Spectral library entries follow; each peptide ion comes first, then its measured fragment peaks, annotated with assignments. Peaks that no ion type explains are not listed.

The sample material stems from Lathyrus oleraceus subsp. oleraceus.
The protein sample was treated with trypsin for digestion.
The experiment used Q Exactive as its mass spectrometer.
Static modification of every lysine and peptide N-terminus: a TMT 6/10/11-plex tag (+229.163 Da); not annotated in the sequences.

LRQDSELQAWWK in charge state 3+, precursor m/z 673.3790
159.09	589	immonium W
230.17	450	intact tag
315.26	53	a1
343.25	72	b1
376.28	640	y1
482.33	63	b2-NH3
499.36	64	b2
562.36	767	y2
725.41	160	b4-NH3
742.44	764	b4
748.43	257	y3
801.47	52	a5
812.45	63	b5-NH3
819.47	193	y4
829.48	128	b5
930.52	700	a6
940.50	78	b6-H2O
941.49	197	b6-NH3
958.51	999	b6
1043.61	333	a7
1054.57	48	b7-NH3
1071.60	410	b7
1171.66	363	a8
1199.66	731	b8
1242.70	267	a9
1253.66	53	b9-NH3
1270.70	160	b9
Match probability: 99%

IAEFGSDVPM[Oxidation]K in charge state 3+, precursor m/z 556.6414
120.08	377	immonium F
203.07	26	int SD
205.10	43	int FG
230.17	605	intact tag
245.10	47	int PM[Oxidation]
315.26	233	a1
343.25	365	b1
376.28	551	y1
386.30	53	a2
414.29	362	b2
459.31	657	y2-CH4SO
515.34	167	a3
523.31	269	y2
543.33	999	b3
620.36	801	y3
662.41	123	a4
690.40	241	b4
747.42	208	b5
806.46	53	a6
816.45	68	b6-H2O
834.46	73	b6
931.47	74	b7-H2O
949.48	772	b7
Match probability: 99%

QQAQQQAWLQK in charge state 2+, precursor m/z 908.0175
159.09	82	immonium W
230.17	999	intact tag
330.23	291	a1
358.23	474	b1
376.28	493	y1
486.29	689	b2
504.33	158	y2
529.33	173	a3
557.32	489	b3
617.42	333	y3
685.38	344	b4
803.50	250	y4
813.45	300	b5
941.50	268	b6
1012.54	347	b7
Match probability: 99%

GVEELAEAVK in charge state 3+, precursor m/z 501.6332
173.09	51	int AE-CO
183.08	12	int AE-H2O
201.09	84	int AE
230.17	136	intact tag
272.12	14	int AEA
287.19	49	b1
358.26	68	a2
376.28	537	y1
386.26	135	b2
475.34	298	y2
487.31	68	a3
515.30	348	b3
546.38	237	y3
616.35	227	a4
626.34	19	b4-H2O
644.35	999	b4
657.41	42	y4-H2O
675.42	93	y4
729.43	98	y5-NH3
746.46	42	y5
757.43	324	b5
800.47	16	a6
828.47	147	b6
957.51	52	b7
Match probability: 99%